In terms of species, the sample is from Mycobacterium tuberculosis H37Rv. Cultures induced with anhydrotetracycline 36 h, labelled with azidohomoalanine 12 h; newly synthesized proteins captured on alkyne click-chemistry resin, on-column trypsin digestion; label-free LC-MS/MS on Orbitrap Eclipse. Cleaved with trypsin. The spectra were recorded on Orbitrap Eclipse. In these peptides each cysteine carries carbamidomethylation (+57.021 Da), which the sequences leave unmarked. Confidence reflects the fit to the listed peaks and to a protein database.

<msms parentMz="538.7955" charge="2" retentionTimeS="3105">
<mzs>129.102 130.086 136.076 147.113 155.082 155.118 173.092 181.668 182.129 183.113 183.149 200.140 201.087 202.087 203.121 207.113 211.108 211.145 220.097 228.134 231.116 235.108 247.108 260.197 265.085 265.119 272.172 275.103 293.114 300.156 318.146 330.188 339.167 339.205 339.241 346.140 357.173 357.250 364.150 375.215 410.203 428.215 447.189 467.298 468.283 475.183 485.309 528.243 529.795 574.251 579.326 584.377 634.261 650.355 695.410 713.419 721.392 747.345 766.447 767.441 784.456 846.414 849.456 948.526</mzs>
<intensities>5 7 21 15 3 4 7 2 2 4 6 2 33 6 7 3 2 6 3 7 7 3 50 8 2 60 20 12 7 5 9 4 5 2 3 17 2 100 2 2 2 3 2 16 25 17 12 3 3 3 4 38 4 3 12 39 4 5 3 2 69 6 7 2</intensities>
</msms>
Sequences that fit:
1. QVGAAAGYLAR [probable, 90%]
Mods: none; Molecular formula: C47H77N15O14; Theoretical neutral mass: 1075.5774 Da; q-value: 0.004; Taxon: Mycobacterium tuberculosis; Observed mass: 1075.576 Da; Stretches of unproven order: G3-A4, G7-R11
Assigned peaks: 579.326 = y5, 650.355 = y6, 721.392 = y7, 849.456 = y9, 948.526 = y10, 228.134 = b2, 211.108 = b2-NH3, 339.167 = b4-NH3, 410.203 = b5-NH3, 200.140 = a2, 529.795 = precursor-H2O^2+, 136.076 = immonium Y
Probable second peptide in the scan: EYAEVQPLK, 2+, precursor 538.79. Ions: 147.113 = y1, 260.197 = y2, 293.114 = b2, 357.250 = y3, 364.150 = b3, 485.309 = y4, 584.377 = y5, 713.419 = y6, 784.456 = y7